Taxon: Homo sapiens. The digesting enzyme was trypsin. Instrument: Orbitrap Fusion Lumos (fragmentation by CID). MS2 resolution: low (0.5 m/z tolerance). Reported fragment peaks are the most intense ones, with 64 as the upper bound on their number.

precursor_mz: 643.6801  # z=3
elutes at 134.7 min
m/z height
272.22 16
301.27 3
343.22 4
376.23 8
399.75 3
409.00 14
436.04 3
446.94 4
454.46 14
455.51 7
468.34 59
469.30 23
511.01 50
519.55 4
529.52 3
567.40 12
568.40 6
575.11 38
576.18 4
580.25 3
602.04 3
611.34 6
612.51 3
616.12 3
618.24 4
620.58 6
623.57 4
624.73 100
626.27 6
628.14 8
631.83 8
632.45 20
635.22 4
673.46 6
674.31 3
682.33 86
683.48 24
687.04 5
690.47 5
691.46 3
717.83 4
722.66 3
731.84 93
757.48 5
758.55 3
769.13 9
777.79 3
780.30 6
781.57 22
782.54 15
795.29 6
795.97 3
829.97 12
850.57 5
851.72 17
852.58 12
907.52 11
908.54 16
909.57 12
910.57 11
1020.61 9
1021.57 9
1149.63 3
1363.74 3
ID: (tmt)-AFAGNC(cam)GLQVDVPVPR
Chance of being right: 0.99
Monoisotopic mass: 1928.0141 Da
From protein: Phosphoribosylformylglycinamidine synthase (PFAS, O15067)
Protein positions: 923-938
Taxon: Homo sapiens
Specificity: one end was not made by the enzyme
Order taken from the database: F2-N5, P13-V14, P15-R16
Fragment matches: [(272.22, "y(2)"), (301.27, "b(1)"), (454.46, "b(7)^2"), (468.34, "y(4)"), (469.30, "y(4) 13C"), (511.01, "b(8)^2"), (567.40, "y(5)"), (568.40, "y(5) 13C"), (575.11, "b(9)^2"), (611.34, "y(11)-18^2"), (620.58, "y(11)^2"), (624.73, "b(10)^2"), (682.33, "y(6) or b(11)^2"), (690.47, "b(5)"), (731.84, "b(12)^2"), (781.57, "y(7)"), (782.54, "y(7) 13C"), (850.57, "b(6)"), (907.52, "b(7)"), (1020.61, "b(8)")]